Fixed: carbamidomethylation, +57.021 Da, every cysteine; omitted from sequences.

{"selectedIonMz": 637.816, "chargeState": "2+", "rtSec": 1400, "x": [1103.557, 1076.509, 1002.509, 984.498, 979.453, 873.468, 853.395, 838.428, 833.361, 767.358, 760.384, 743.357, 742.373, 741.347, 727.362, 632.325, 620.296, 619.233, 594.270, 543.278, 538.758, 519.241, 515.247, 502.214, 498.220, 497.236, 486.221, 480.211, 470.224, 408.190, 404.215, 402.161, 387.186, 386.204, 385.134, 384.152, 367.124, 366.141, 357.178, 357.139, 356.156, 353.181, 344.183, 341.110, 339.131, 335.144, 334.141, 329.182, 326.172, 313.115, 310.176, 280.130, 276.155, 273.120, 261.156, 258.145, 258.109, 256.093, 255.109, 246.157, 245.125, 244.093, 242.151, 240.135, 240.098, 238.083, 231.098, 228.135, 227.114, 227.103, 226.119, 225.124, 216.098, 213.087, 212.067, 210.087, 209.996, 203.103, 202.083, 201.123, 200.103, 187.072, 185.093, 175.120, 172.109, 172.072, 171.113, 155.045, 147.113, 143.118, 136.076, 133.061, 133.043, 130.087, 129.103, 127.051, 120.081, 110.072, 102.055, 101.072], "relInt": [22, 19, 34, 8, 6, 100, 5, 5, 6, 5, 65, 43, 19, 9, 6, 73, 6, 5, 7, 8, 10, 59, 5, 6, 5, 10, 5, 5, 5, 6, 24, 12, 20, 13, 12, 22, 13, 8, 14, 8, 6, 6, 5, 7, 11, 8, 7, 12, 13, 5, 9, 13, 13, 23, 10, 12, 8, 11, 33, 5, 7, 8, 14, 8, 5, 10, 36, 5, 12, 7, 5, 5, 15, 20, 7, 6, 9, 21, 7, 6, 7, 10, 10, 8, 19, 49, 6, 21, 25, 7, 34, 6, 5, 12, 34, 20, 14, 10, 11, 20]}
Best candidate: GNTELQLDQEK [very high, 99%]
Mods: none | Calculated mass: 1273.6150 Da | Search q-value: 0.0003 | Protein match: GRIP and coiled-coil domain-containing protein 2-like (LOC116301995, A0A6P8IJG5) | Position in protein: 1509-1519 | Observed mass: 1273.617 Da | Order taken from the database: G1-N2
Matched peaks: 101.072 immonium Q, 102.055 immonium E, 129.103 y1-H2O, 130.087 y1-NH3, 147.113 y1, 155.045 b2-NH3, 172.072 b2, 203.103 internal TE-CO, 213.087 internal TE-H2O, 216.098 internal NT, 231.098 internal TE, 240.098 internal QE-H2O, 242.151 internal LQ, 244.093 internal DQ, 245.125 a3, 255.109 b3-H2O, 256.093 b3-NH3, 258.109 internal QE, 258.145 y2-H2O, 273.120 b3, 276.155 y2, 326.172 internal TEL-H2O, 344.183 internal TEL, 357.178 internal QLD, 384.152 b4-H2O, 385.134 b4-NH3, 386.204 y3-H2O, 387.186 y3-NH3, 402.161 b4, 404.215 y3, 486.221 internal LDQE, 497.236 b5-H2O, 498.220 b5-NH3, 502.214 y4-NH3, 515.247 b5, 519.241 y4, 543.278 y9-H2O++, 632.325 y5, 742.373 y6-H2O, 743.357 y6-NH3, 760.384 y6, 873.468 y7, 984.498 y8-H2O, 1002.509 y8, 1103.557 y9

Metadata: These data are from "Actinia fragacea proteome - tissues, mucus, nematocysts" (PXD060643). Organism of origin: Actinia fragacea. Conditions of this sample: extract: SDT buffer protein extract, trypsin digest. The enzyme used for digestion was trypsin. Mass spectrometer: Q Exactive HF. Fragmentation method: HCD.